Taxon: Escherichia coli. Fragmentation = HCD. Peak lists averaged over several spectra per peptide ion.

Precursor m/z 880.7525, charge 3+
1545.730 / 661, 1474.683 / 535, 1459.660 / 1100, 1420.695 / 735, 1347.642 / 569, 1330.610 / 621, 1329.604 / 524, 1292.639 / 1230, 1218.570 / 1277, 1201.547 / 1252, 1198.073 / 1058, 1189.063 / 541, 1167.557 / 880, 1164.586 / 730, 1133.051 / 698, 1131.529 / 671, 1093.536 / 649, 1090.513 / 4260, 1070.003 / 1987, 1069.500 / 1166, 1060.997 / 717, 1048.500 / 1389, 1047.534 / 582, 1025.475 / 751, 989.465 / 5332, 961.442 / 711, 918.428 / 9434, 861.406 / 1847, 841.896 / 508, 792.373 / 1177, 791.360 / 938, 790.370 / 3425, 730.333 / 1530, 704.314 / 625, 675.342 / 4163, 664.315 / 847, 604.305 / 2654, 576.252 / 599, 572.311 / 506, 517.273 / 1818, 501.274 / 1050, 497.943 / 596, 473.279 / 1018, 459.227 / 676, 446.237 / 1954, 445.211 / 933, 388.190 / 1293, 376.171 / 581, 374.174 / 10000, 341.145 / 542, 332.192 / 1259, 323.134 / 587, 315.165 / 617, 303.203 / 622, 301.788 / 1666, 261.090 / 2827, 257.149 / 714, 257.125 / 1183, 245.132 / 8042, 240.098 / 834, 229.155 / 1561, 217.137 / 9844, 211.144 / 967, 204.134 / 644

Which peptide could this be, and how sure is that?
LMEI[Oxidation]AQQQHAQQQTAGADASANNAK
How sure: 99%
Not ruled out: none found

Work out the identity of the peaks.
332.192 = y3 | 446.237 = y4 | 517.273 = y5 | 604.305 = y6 | 675.342 = y7 | 790.370 = y8 | 861.406 = y9 | 918.428 = y10 | 989.465 = y11 | 1090.513 = y12 | 1218.570 = y13 | 1474.683 = y15 | 1545.730 = y16 | 841.896 = y17^2 | 1069.500 = y21^2 | 245.132 = b2 | 374.174 = b3 | 315.165 = y3-NH3 | 1201.547 = y13-NH3 | 1329.604 = y14-NH3 | 961.442 = y19-NH3^2 | 1025.475 = y20-NH3^2 | 1060.997 = y21-NH3^2 | 217.137 = a2 | 257.125 = internal-QQ | 261.090 = internal-ME | 791.360 = y8 isotope | 1070.003 = y21^2 isotope | 1330.610 = y14-NH3 isotope

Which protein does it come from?
Chaperone protein DnaK (dnaK, P0A6Y8), residues 598 to 622.